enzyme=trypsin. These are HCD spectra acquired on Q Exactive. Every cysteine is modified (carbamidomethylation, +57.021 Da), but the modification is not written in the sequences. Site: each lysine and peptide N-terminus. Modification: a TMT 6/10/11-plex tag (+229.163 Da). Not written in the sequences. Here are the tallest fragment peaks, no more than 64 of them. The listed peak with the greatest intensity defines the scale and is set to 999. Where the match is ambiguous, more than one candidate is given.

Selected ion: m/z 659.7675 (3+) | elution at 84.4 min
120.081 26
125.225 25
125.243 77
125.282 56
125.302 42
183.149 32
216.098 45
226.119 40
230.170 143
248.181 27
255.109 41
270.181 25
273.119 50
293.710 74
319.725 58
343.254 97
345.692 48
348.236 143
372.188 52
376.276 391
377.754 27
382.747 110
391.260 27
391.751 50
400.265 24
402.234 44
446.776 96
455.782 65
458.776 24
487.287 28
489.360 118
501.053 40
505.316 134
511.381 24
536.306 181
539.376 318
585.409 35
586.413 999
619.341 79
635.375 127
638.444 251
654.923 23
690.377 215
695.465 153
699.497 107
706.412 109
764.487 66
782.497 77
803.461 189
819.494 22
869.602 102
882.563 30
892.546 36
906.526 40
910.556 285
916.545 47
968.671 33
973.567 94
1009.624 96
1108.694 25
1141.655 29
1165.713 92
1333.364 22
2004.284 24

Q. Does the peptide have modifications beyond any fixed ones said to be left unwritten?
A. No modification to report.

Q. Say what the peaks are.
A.
y1 +K: 376.276
y2 +L: 489.360
y3 +P: 586.413
y3(2+): 293.710
y4 +L: 699.497
y6 +GL: 869.602
y7 +V: 968.671
b1 +L: 343.254
b3 +PV: 539.376
b4 +V: 638.444
b5 +G: 695.465
b6 +S: 782.497
b7 +Q: 910.556
b8 +V: 1009.624
b9 +V: 1108.694
b10 +G: 1165.713
b6-H2O: 764.487
b7-H2O: 892.546
a3: 511.381
a7: 882.563
int SQ: 216.098
int GSQ-H2O: 255.109
int VGL: 270.181
int GSQ: 273.119
int VGSQ: 372.188
cleaved tag: 230.170

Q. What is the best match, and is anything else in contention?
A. LPVVGSQVVGLLPLK
Confidence in the match: confident, 99%
Probably co-isolated: FGANAILGVSLAVCK (3+), giving y2 536.306, b4 619.341, y3 635.375, b5 690.377, y4 706.412, b6 803.461, y5 819.494, y6 906.526, b7 916.545, b8 973.567